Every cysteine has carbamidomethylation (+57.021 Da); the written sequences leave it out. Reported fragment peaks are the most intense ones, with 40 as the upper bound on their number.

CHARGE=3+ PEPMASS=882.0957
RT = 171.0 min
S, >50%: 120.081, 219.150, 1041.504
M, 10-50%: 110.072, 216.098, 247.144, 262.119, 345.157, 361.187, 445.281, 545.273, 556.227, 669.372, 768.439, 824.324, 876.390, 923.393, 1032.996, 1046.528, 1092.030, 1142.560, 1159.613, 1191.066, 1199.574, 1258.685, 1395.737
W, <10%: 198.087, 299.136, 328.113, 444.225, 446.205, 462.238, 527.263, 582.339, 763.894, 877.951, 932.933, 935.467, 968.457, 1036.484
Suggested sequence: VFNTTPDDLDMHVIYDVSHNIAK
Reliability: 99%
Molecular formula: C117H178N30O38S
Calculated mass: 2643.2639 Da
Error: +0.5 ppm
Share of listed intensity explained: 85%
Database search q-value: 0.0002
Source protein: RNA-splicing ligase RtcB homolog (RTCB, F1NYI3)
What each peak is:
| m/z | ion |
|---|---|
| 110.072 | imm(H) |
| 120.081 | imm(F) |
| 198.087 | internal-NT-H2O |
| 216.098 | internal-NT |
| 219.150 | a2 |
| 247.144 | b2 |
| 262.119 | internal-FN |
| 328.113 | internal-PDD |
| 361.187 | b3 |
| 444.225 | b4-H2O |
| 445.281 | y4 |
| 462.238 | b4 |
| 545.273 | b5-H2O |
| 556.227 | internal-PDDLD |
| 582.339 | y5 |
| 669.372 | y6 |
| 763.894 | y13++ |
| 768.439 | y7 |
| 877.951 | y15++ |
| 935.467 | y16++ |
| 1032.996 | y18-NH3++ |
| 1041.504 | y18++ |
| 1046.528 | y9 |
| 1092.030 | y19++ |
| 1142.560 | y20++ |
| 1159.613 | y10 |
| 1191.066 | y21-NH3++ |
| 1199.574 | y21++ |
| 1258.685 | y11 |
| 1395.737 | y12 |

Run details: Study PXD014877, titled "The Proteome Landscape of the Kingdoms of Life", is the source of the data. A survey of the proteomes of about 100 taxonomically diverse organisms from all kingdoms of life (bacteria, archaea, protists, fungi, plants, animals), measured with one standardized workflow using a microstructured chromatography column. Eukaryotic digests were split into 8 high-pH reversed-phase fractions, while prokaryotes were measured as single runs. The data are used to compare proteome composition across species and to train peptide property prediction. Experimental condition: organism: Gallus gallus; fraction: high-pH fraction 7. Proteolysis: trypsin. Fragment spectra were generated by HCD and measured on Q Exactive.